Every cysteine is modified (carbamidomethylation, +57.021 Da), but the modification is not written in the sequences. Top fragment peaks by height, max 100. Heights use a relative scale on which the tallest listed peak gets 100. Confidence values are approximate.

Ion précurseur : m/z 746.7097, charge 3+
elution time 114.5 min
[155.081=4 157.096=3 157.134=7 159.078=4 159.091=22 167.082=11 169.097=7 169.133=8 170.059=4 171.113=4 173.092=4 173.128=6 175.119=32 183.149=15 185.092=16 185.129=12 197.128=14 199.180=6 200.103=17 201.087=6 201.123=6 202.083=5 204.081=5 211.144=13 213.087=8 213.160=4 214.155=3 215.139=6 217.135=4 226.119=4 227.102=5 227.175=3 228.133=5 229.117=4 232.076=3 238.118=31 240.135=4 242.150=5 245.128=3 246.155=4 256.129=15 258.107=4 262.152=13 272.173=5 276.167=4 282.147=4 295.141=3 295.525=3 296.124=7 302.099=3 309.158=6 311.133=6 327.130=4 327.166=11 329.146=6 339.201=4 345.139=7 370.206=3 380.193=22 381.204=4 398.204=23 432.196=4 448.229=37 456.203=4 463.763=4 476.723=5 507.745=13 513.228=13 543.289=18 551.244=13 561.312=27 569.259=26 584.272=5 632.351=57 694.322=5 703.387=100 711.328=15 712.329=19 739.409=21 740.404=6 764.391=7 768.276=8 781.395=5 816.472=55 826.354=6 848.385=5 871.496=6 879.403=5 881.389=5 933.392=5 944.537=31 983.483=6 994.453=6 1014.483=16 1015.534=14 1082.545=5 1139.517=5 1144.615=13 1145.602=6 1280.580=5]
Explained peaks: 703.387: y6, 632.351: y5, 816.472: y7, 448.229: y3, 175.119: y1, 944.537: y8, 238.118: int APS-H2O, 561.312: y4, 569.259: int PSAPSE, 398.204: b5, 159.091: immonium W, 380.193: b5-H2O, 200.103: int AQ, 185.092: int PS, 256.129: int APS, 711.328: b8, 262.152: y2, 513.228: int PASGAE, 1144.615: y10, 185.129: int IA, 167.082: int PS-H2O, 327.166: b4, 169.097: int AP, 157.134: int IA-CO, 764.391: y15^2+, 345.139: int SGAE, 309.158: b4-H2O, 201.087: int AE, 329.146: int EAQ, 311.133: int EAQ-H2O, 227.102: int EP, 242.150: int QI, 240.135: b3, 159.078: int SA, 258.107: int GAE, 463.763: y8-H2O^2+, 173.092: int AE-CO, 370.206: a5, 245.128: y2-NH3, 157.096: int PS-CO, 214.155: int QI-CO
Best candidate: AAPSAPSEPASGAEAQIAAIWSR
Estimated confidence: firm
Modified residues: none; Elemental formula: C97H152N28O33; Matched intensity: 64%; Taxon: Ruegeria pomeroyi; Stretches of unproven order: A1-P3, P6-E8, P9-A13, E14-A15

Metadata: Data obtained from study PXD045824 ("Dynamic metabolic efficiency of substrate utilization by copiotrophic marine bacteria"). The study covers Alteromonas macleodii and Ruegeria pomeroyi DSS-3. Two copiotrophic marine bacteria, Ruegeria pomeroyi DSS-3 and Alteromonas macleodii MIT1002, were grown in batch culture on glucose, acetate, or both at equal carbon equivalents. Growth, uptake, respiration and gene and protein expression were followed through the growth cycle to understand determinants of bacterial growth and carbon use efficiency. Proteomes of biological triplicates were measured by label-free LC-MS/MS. The proteins underwent trypsin digestion. The instrument was Orbitrap Fusion.